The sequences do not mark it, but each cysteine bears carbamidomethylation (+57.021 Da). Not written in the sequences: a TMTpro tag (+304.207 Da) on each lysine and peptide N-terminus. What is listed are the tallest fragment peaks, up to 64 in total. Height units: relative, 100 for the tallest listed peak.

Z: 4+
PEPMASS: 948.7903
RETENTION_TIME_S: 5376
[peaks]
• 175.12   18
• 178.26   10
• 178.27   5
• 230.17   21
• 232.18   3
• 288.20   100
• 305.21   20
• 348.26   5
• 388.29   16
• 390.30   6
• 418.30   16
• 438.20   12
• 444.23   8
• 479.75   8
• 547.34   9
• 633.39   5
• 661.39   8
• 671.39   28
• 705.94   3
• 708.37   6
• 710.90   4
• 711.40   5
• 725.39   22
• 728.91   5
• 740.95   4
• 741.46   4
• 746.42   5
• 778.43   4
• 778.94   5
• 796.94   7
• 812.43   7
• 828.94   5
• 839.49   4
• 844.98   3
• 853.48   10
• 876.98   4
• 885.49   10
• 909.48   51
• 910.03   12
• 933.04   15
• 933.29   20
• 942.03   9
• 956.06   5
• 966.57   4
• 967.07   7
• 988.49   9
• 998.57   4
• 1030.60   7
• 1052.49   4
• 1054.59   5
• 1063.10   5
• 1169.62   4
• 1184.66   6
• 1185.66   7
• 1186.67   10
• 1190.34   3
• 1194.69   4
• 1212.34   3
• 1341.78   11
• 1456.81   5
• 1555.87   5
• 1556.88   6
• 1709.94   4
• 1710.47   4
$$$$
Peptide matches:
1. IENM[+15.9949]EDKATLILQIVDKPSPPQDIR 99%
Formula: C149[13C]21H286N36[15N]6O51S
Share of listed intensity explained: 60%
Bond coverage: 16 of 24
Protein match: Myosin-binding protein C, cardiac-type (Mybpc3, O70468)
Organism: Mus musculus
Matched peaks: 175.12 y1+; 288.20 y2+; 305.21 whole tag; 390.30 a1+; 418.30 b1+; 438.20 internal-PPQD; 547.34 b2+; 633.39 a3+; 661.39 b3+; 671.39 y9++; 708.37 y6-NH3+; 725.39 y6+; 728.91 y10++; 812.43 y7+; 828.94 b9++; 876.98 b10-NH3++; 885.49 b10++; 909.48 y8+; 942.03 b11++; 988.49 b6-CH4SO+; 998.57 b12++; 1052.49 b6+; 1341.78 y9+; 1456.81 y10+; 1555.87 y11+; 1556.88 y11+ isotope

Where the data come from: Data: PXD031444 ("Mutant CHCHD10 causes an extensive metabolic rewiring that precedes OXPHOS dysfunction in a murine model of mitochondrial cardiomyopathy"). Sample organism: Mus musculus. The sample: material: heart. Proteolytic enzyme: trypsin. MS/MS on Orbitrap Fusion Lumos, fragmentation by HCD.